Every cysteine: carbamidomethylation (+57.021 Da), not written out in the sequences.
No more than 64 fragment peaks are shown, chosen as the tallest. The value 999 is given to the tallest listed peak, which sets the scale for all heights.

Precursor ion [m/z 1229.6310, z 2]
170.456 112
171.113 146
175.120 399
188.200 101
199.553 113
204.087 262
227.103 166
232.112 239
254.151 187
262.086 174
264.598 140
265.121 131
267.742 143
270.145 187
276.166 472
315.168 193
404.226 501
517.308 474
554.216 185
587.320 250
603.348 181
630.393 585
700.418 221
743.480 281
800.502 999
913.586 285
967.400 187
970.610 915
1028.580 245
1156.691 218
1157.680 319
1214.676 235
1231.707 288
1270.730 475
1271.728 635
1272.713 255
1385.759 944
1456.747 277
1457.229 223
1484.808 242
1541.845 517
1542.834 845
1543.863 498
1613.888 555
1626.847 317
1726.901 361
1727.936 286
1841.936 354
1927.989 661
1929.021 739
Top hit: GLTCVSNNAGVDNWGLGLLLQTR (prob. 0.99)
Modified residues: only the fixed ones
Error: +1.6 ppm
Backbone bonds with an ion: 17 of 22
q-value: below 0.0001
Neutral mass: 2457.247 Da
Order not fixed by the main ion series: G1-L2, T3-V5, S6-N7, N8-A9
Annotated peaks: 171.113 [b2+] | 175.120 [y1+] | 254.151 [b3-H2O+] | 262.086 [int. TC] | 276.166 [y2+] | 404.226 [y3+] | 517.308 [y4+] | 630.393 [y5+] | 743.480 [y6+] | 800.502 [y7+] | 913.586 [y8+] | 970.610 [y9+] | 1156.691 [y10+] | 1270.730 [y11+] | 1271.728 [y11+ iso1] | 1385.759 [y12+] | 1484.808 [y13+] | 1541.845 [y14+] | 1726.901 [y16+] | 1927.989 [y18+]

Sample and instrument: Protein digestion was performed with trypsin. The experiment used HCD for fragmentation.